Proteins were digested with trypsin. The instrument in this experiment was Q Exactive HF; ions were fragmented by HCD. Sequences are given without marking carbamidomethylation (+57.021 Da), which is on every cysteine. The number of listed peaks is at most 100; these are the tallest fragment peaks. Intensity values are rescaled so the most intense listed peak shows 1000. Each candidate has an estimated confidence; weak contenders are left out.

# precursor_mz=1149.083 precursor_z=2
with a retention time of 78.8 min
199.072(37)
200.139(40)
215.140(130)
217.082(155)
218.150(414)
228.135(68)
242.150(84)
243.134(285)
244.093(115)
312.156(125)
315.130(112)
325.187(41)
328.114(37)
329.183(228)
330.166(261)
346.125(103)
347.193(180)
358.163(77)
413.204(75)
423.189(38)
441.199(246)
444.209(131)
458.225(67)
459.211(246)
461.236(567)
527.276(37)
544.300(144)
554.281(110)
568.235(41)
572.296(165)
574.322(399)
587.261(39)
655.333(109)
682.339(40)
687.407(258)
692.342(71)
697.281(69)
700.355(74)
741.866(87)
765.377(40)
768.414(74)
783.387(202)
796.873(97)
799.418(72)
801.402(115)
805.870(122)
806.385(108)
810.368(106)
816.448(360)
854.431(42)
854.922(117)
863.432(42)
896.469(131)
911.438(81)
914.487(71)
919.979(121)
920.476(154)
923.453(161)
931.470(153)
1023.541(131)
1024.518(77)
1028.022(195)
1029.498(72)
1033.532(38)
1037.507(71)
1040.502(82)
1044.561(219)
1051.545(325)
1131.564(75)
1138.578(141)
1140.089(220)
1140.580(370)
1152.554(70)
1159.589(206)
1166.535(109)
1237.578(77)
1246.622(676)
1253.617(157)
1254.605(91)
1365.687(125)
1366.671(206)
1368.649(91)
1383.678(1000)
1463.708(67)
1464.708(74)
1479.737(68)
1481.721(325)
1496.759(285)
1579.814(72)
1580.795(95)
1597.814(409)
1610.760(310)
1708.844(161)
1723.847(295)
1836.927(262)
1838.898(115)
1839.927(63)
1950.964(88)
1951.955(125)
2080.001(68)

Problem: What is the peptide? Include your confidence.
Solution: LESELQTLHSDLDELLNEAK
How sure: confident, 99%
Competing matches: none in contention

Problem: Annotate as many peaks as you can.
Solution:
y12+	1383.678
y11+	1246.622
y4+	461.236
y2+	218.150
y14+	1597.814
y5+	574.322
precursor-NH3++	1140.580
y7+	816.448
b9+	1051.545
b13+	1481.721
b14+	1610.760
b15+	1723.847
b2+	243.134
y13+	1496.759
b16+	1836.927
b3+	330.166
y6+	687.407
b4+	459.211
b4-H2O+	441.199
y3-H2O+	329.183
precursor-H2O++	1140.089
y9+	1044.561
y10+	1159.589
b12+	1366.671
b7-H2O+	783.387
y18++	1028.022
y3+	347.193
b5+	572.296
y15-NH3+	1708.844
b11+	1253.617
internal-ES	217.082
y16++ isotope	920.476
y8+	931.470
a5+	544.300
b10+	1138.578
y4-NH3+	444.209
b8-H2O+	896.469
a2+	215.140
b3-H2O+	312.156
b17+ isotope	1951.955
y16++	919.979
y15-NH3++	854.922
b7+	801.402
internal-NE	244.093
internal-NEA	315.130
b5-H2O+	554.281
internal-ESE	346.125
b14-H2O++	796.873
y14-NH3+	1580.795
b17+	1950.964
internal-LQ	242.150
b18++	1040.502
internal-LDE	358.163
b6+	700.355
b13-NH3+	1464.708
y14-H2O+	1579.814
y14++	799.418
b8+	914.487
y12++	692.342
b18+	2080.001
y13-NH3+	1479.737
internal-LN	228.135
internal-SELQ	458.225
b13-H2O+	1463.708
y15++	863.432
y15-H2O++	854.431
y2-H2O+	200.139
b6-H2O+	682.339
b9-H2O+	1033.532
internal-ES-H2O	199.072
internal-ESE-H2O	328.114